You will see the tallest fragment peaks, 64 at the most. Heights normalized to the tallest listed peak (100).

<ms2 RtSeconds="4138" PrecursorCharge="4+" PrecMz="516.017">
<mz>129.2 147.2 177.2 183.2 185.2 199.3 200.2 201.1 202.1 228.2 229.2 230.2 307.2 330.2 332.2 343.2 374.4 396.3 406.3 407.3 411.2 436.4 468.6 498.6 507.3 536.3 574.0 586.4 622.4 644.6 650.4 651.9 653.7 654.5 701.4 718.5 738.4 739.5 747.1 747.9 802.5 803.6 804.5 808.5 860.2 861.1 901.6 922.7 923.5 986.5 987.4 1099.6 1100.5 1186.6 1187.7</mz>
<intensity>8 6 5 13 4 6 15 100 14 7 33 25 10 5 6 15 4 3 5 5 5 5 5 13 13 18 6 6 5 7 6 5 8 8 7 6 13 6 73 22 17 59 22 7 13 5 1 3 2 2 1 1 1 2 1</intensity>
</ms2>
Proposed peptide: LDNLLGEVRDKWDTVCGK
Est. probability: 99%
PTMs: none | Monoisotopic mass: 2060.0361 Da | Matched intensity: 58% | Cleavages seen: 11 of 17 | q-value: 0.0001
Peaks accounted for: y1-H2O at 129.2 | y1 at 147.2 | a2 at 201.1 | b2 at 229.2 | y3 at 307.2 | b3 at 343.2 | y4 at 406.3 | y13 3+ at 498.6 | y5 at 507.3 | y14 3+ at 536.3 | y6 at 622.4 | y12 2+ at 718.5 | y13 2+ at 747.1 | y14 2+ at 803.6 | y7 at 808.5 | y15 2+ at 860.2

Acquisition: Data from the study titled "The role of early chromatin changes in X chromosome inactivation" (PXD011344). Material from Mus musculus was analysed. Nuclear extracts, anti-FLAG M2 magnetic bead IP, on-bead trypsin/LysC digestion, C18 StageTip desalting; nano-LC on 50 cm C18 column, 100 min gradient, Orbitrap Fusion with HCD fragmentation and ion trap MS2; label-free quantification. Conditions of this sample: strain: TX1072 female embryonic stem cell line or derived clone; material: embryonic stem cell nuclear extract; extract: anti-FLAG immunoprecipitation, on-bead digest. Peptides were produced with trypsin as the protease. Note that the data were acquired on Orbitrap Fusion with HCD fragmentation. Expect fragment mass errors of up to 0.5 m/z.